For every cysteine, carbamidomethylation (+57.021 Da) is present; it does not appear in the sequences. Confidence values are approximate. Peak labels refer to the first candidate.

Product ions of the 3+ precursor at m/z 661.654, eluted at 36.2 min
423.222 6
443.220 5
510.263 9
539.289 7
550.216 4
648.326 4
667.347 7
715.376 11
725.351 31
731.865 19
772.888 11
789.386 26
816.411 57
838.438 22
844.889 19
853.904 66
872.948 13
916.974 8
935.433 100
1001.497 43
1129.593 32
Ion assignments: 423.22 y3 +FEK | 510.26 y4 +S | 725.35 y6 +SQ | 838.44 y7 +I | 1001.50 y8 +Y | 1129.59 y9 +K | 667.35 y11(2+) +GF | 731.87 y12(2+) +E | 789.39 y13(2+) +D | 853.90 y14(2+) +E | 935.43 y15(2+) +Y | 844.89 y14-H2O(2+)
Top hit: IYEDEGFKYISQSFEK
Estimated confidence: 0.99
PTMs: none
Elemental formula: C92H131N19O30
Intensity explained: 76%
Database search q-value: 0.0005
Neutral mass: 1981.940 Da
Stretches of unproven order: G6-F7, S11-Q12, F14-K16

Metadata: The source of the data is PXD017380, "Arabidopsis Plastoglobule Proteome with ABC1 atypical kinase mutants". This sample is of Arabidopsis thaliana origin. Sample details: strain: Col-0; time: 2.5 weeks growth; medium: soil, 16 hour photoperiod. Protease used: trypsin. MS instrument: Q Exactive.